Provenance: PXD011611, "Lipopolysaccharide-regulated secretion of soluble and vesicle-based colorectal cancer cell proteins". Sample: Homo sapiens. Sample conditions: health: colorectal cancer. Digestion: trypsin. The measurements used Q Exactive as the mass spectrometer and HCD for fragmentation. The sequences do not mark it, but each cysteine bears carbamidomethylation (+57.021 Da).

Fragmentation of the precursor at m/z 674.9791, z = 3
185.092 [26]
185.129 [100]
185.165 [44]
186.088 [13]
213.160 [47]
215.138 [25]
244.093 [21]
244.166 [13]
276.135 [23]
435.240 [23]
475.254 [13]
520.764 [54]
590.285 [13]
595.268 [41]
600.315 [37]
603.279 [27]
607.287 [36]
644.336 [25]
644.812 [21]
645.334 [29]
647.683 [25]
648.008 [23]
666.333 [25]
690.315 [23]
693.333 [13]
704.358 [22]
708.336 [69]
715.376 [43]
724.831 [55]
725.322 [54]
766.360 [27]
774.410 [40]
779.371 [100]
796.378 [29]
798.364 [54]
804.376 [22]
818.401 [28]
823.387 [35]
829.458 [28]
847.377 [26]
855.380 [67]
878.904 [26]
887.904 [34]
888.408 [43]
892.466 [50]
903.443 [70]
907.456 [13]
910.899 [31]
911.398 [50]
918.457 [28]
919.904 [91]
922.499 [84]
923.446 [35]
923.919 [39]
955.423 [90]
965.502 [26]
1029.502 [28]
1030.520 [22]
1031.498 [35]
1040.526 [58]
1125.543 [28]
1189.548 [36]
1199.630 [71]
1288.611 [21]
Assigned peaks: 185.129 is b2, 244.093 is int(EN), 435.240 is y3, 595.268 is y10 2+, 607.287 is y5, 644.336 is y6-CH4SO, 644.812 is y11 2+, 690.315 is y6-H2O, 708.336 is y6, 715.376 is y7-CH4SO, 724.831 is y12 2+, 766.360 is y13-CH4SO 2+, 779.371 is y7, 798.364 is y13 2+, 823.387 is y14-CH4SO 2+, 855.380 is y14 2+, 887.904 is y15-CH4SO 2+, 888.408 is y15-CH4SO 2+ isotope, 892.466 is y8, 910.899 is y15-H2O 2+, 911.398 is y15-NH3 2+, 919.904 is y15 2+, 955.423 is y16 2+, 1029.502 is y9, 1125.543 is y10-CH4SO, 1189.548 is y10, 1288.611 is y11
First choice: LAENFCVCHLATGDM(ox)LR (prob. 0.99)
Elemental formula: C84H135N25O27S3; Calculated monoisotopic mass: 2021.9121 Da; Explained intensity: 51%; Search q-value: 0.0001; Source protein: Adenylate kinase 2, mitochondrial (AK2, P54819); Protein's organism: Homo sapiens